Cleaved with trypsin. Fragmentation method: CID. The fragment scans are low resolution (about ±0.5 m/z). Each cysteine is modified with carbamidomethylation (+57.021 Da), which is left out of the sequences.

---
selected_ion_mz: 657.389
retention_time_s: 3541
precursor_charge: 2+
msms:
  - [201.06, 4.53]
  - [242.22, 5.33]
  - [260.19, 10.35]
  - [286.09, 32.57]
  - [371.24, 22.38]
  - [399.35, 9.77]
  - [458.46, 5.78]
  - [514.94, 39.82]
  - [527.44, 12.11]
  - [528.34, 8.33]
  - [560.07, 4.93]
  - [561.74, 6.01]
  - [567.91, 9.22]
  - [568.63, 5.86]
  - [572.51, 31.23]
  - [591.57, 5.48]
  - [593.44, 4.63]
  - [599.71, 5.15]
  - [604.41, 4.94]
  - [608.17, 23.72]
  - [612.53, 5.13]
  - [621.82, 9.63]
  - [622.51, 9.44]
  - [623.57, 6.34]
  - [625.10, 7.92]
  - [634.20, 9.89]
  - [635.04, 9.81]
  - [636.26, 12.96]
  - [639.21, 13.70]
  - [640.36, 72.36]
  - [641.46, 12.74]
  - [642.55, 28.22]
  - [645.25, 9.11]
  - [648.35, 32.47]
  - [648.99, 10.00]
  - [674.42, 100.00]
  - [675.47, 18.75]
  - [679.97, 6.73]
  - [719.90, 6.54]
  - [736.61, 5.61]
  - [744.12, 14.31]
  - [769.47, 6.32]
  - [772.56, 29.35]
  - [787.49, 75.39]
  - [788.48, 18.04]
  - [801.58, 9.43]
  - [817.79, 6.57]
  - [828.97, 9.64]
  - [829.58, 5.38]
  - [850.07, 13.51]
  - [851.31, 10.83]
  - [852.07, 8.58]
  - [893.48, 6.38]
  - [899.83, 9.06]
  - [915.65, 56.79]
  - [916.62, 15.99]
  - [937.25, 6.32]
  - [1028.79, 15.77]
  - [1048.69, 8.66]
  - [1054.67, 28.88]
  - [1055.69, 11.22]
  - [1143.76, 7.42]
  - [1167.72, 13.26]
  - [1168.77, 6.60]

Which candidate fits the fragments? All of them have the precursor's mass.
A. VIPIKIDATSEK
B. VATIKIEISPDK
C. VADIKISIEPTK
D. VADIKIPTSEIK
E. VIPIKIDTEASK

Answer: D (VADIKIPTSEIK). In terms of matched b and y ions, the counts are 3 for A, 5 for B, 14 for C, 16 for D and 2 for E.

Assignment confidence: 99%
Matched peaks:
| m/z | ion |
|---|---|
| 242.22 | y2-H2O |
| 260.19 | y2 |
| 286.09 | b3 |
| 371.24 | a4 or y3-H2O |
| 399.35 | b4 |
| 514.94 | y9^2+ |
| 527.44 | b5 |
| 572.51 | y10^2+ |
| 608.17 | y11^2+ |
| 612.53 | a6 |
| 622.51 | b6-H2O |
| 640.36 | b6 |
| 641.46 | b6 isotope |
| 648.35 | parent-H2O^2+ |
| 674.42 | y6 |
| 675.47 | y6 isotope |
| 769.47 | y7-H2O |
| 787.49 | y7 |
| 788.48 | y7 isotope |
| 915.65 | y8 |
| 916.62 | y8 isotope |
| 1028.79 | y9 |
| 1054.67 | b10 |
| 1055.69 | b10 isotope |
| 1143.76 | y10 |
| 1167.72 | b11 |
| 1168.77 | b11 isotope |